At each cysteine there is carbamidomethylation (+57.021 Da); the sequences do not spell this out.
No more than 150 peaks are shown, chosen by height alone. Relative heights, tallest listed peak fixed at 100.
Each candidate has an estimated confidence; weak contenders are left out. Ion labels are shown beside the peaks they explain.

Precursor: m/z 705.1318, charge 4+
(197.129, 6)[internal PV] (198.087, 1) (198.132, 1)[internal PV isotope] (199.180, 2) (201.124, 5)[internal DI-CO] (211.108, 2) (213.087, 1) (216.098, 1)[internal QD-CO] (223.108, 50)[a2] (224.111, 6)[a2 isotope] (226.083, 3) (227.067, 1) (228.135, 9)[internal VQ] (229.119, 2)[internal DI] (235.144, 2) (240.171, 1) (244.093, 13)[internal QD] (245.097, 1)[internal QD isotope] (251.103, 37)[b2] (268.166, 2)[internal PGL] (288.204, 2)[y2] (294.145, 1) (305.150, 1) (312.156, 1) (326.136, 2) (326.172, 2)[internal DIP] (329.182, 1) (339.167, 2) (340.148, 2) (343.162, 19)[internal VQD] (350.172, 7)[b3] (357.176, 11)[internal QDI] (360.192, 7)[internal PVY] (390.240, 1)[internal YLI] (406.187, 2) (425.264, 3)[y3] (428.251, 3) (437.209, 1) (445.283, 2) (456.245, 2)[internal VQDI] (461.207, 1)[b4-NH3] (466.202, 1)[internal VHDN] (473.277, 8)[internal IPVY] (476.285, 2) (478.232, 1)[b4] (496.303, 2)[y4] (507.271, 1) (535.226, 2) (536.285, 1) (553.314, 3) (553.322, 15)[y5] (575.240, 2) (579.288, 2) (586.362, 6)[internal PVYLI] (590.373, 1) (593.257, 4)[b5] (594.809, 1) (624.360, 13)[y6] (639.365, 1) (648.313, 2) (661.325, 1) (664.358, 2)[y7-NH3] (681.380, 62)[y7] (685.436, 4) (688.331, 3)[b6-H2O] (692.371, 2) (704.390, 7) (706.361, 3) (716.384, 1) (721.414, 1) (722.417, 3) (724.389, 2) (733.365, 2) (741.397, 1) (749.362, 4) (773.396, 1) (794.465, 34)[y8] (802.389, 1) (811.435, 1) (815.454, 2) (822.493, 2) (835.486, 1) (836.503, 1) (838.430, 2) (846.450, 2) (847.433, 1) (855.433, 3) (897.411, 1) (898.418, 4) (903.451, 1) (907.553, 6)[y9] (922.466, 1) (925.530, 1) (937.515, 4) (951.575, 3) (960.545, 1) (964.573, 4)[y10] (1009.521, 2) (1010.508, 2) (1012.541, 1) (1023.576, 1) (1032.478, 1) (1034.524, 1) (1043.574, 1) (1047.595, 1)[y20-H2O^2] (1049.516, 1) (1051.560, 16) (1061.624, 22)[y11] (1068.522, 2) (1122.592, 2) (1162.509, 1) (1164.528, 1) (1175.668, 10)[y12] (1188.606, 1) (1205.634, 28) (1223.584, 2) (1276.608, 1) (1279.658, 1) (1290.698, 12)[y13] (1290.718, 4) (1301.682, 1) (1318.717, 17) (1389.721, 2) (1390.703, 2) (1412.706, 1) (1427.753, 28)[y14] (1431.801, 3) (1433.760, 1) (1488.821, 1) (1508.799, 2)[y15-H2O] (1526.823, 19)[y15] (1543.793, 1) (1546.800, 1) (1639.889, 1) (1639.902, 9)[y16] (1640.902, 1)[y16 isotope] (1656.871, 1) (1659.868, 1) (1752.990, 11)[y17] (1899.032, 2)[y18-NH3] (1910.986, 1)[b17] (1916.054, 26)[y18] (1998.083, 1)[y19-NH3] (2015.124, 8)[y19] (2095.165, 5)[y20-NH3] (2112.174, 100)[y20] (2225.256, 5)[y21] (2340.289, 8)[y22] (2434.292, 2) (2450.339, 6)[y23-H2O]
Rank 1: SYVQDIPVYLIVHDNPGLLGAGAHLR, probability 99%
Modified residues: none
Explained intensity: 74%
Bond coverage: 23 of 25
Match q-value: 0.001
Protein: Glucokinase (glk, A0A7H8UEN0)
Taxon: Enterobacter cloacae
Precursor neutral mass: 2816.498 Da

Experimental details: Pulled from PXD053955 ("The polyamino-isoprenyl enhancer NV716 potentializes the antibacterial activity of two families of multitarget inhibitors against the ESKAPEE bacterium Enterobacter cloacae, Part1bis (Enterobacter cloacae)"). Biological source: Enterobacter cloacae. Recorded for this sample: strain: ATCC 23355; material: cell lysate; extract: streptavidin enrichment of click-labelled proteins. Digestion was done with trypsin. Spectra from Q Exactive Plus. Fragments with a clear isotope pattern were recalculated as singly charged ions.